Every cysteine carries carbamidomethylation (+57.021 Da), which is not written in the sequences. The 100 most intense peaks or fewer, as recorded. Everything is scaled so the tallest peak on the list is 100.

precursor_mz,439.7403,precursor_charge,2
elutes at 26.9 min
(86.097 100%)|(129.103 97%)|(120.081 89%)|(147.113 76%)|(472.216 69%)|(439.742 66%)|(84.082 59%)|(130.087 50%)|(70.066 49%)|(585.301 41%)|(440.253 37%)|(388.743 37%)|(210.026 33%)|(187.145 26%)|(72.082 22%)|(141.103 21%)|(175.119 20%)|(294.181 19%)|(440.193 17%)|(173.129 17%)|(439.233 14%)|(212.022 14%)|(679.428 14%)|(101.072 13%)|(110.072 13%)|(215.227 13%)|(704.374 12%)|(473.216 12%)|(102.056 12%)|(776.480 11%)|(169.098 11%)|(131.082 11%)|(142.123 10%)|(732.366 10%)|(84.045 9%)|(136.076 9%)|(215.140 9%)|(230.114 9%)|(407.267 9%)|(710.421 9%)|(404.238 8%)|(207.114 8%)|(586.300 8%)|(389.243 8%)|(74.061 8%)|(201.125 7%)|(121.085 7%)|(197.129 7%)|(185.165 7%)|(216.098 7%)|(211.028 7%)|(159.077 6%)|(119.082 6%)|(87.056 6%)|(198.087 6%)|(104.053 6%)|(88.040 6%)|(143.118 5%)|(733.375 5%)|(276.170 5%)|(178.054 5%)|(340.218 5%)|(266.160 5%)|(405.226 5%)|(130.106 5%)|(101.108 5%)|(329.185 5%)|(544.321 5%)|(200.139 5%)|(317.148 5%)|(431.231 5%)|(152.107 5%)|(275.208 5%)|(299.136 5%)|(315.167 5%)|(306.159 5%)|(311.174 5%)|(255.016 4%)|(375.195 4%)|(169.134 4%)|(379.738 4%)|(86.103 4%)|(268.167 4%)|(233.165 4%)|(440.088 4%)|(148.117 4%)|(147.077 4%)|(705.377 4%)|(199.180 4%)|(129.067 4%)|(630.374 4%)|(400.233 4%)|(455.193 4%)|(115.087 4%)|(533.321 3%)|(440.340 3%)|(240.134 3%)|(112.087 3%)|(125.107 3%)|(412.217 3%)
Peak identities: 84.045: immonium E-H2O | 84.082: immonium K-NH3 | 86.097: immonium L/I | 88.040: immonium D | 101.108: immonium K | 102.056: immonium E | 112.087: immonium R-NH3 | 120.081: immonium F | 121.085: immonium F isotope | 129.103: y(1)-H2O | 130.087: y(1)-NH3 | 130.106: y(1)-H2O isotope | 147.113: y(1) | 148.117: y(1) isotope | 276.170: y(2)-H2O | 294.181: y(2) | 407.267: y(3) | 431.231: precursor-NH3^2+ | 439.742: precursor^2+ | 455.193: b(4)-NH3 | 472.216: b(4) | 473.216: b(4) isotope | 585.301: b(5) | 586.300: b(5) isotope | 704.374: a(6) | 705.377: a(6) isotope | 732.366: b(6) | 733.375: b(6) isotope
Interpretation: READLFK [likely, 80%]

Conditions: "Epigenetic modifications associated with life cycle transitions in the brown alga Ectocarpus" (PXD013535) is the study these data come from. The sample was prepared from Ectocarpus siliculosus. Recorded for this sample: strain: Ec32; material: histones from isolated nuclei; extract: acid-extracted histones, SDS-PAGE gel band, protease digest. Enzyme used for proteolysis: trypsin. Instrument = Q Exactive HF-X; fragmentation = HCD.